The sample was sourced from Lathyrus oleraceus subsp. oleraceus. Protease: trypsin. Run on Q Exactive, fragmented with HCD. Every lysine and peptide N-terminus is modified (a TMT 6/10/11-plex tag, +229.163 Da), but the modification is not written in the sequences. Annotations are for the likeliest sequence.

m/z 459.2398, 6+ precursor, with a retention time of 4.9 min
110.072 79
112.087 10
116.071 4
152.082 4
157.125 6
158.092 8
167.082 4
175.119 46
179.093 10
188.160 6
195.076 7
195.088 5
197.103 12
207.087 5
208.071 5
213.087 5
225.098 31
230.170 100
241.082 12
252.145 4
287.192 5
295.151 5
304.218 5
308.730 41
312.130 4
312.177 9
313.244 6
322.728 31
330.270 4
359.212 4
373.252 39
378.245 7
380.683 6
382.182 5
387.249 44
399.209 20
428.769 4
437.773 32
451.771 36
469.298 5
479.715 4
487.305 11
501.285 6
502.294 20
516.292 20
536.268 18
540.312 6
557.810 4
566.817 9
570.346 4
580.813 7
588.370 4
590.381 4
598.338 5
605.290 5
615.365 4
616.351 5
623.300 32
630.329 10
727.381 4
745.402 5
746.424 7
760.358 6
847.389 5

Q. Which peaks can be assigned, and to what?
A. 175.119 -> y1, 312.177 -> y2, 399.209 -> y3, 536.268 -> y4, 623.300 -> y5, 760.358 -> y6, 380.683 -> y6++, 847.389 -> y7, 287.192 -> b1, 322.728 -> b2++, 387.249 -> b3++, 451.771 -> b4++, 516.292 -> b5++, 580.813 -> b6++, 158.092 -> y1-NH3, 295.151 -> y2-NH3, 382.182 -> y3-NH3, 605.290 -> y5-H2O, 479.715 -> y8-NH3++, 378.245 -> b3-H2O++, 197.103 -> internal SH-CO, 207.087 -> internal SH-H2O, 225.098 -> internal SH, 312.130 -> internal SHS, 469.298 -> internal KE-H2O, 487.305 -> internal KE, 598.338 -> internal KEE-H2O, 615.365 -> internal KEQ, 616.351 -> internal KEE, 110.072 -> immonium H, 112.087 -> immonium R-NH3, 230.170 -> whole tag

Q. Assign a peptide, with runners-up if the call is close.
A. GKEEEEEKEQSHSHSHR, almost certain

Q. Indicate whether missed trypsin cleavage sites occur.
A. 2: after K2 and K8.

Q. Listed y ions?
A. y1, y2, y3, y4, y5, y6 and y7.